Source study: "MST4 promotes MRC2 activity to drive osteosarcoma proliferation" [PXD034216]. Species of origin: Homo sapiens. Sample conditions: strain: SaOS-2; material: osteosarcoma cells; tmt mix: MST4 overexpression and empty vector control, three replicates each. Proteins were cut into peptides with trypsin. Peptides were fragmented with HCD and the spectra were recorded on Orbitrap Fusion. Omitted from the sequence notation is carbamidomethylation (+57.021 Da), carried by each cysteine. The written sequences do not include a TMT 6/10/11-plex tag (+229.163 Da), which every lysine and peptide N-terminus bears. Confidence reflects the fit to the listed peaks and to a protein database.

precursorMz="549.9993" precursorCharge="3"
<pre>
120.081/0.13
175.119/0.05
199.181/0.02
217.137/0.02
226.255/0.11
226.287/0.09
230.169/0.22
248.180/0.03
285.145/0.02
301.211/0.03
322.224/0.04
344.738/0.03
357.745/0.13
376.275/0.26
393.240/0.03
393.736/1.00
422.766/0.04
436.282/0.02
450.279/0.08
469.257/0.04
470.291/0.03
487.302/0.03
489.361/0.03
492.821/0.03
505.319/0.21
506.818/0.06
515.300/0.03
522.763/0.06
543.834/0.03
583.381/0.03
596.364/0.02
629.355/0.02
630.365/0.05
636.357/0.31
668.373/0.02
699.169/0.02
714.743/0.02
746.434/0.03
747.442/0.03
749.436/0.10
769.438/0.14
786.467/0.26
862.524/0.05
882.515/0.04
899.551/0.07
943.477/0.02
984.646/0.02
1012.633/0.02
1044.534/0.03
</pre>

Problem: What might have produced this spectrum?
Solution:
* RTLADIIMEK (99%)

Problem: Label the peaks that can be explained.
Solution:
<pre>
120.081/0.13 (?)
175.119/0.05 (?)
199.181/0.02 (?)
217.137/0.02 (?)
226.255/0.11 (?)
226.287/0.09 (?)
230.169/0.22 (whole tag)
248.180/0.03 (?)
285.145/0.02 (?)
301.211/0.03 (?)
322.224/0.04 (?)
344.738/0.03 (?)
357.745/0.13 (?)
376.275/0.26 (y1)
393.240/0.03 (?)
393.736/1.00 (b5++)
422.766/0.04 (y5-H2O++)
436.282/0.02 (?)
450.279/0.08 (b6++)
469.257/0.04 (?)
470.291/0.03 (b2-NH3)
487.302/0.03 (y2-H2O)
489.361/0.03 (?)
492.821/0.03 (?)
505.319/0.21 (y2)
506.818/0.06 (b7++)
515.300/0.03 (?)
522.763/0.06 (?)
543.834/0.03 (?)
583.381/0.03 (?)
596.364/0.02 (?)
629.355/0.02 (?)
630.365/0.05 (?)
636.357/0.31 (y3)
668.373/0.02 (?)
699.169/0.02 (?)
714.743/0.02 (?)
746.434/0.03 (?)
747.442/0.03 (?)
749.436/0.10 (y4)
769.438/0.14 (b5-NH3)
786.467/0.26 (b5)
862.524/0.05 (y5)
882.515/0.04 (b6-NH3)
899.551/0.07 (b6)
943.477/0.02 (?)
984.646/0.02 (?)
1012.633/0.02 (b7)
1044.534/0.03 (?)
</pre>

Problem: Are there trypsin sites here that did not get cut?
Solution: Yes, 1; the enzyme did not cut after R1.

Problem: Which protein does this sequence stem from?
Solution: Bystin (BYSL, Q13895), residues 145 to 154.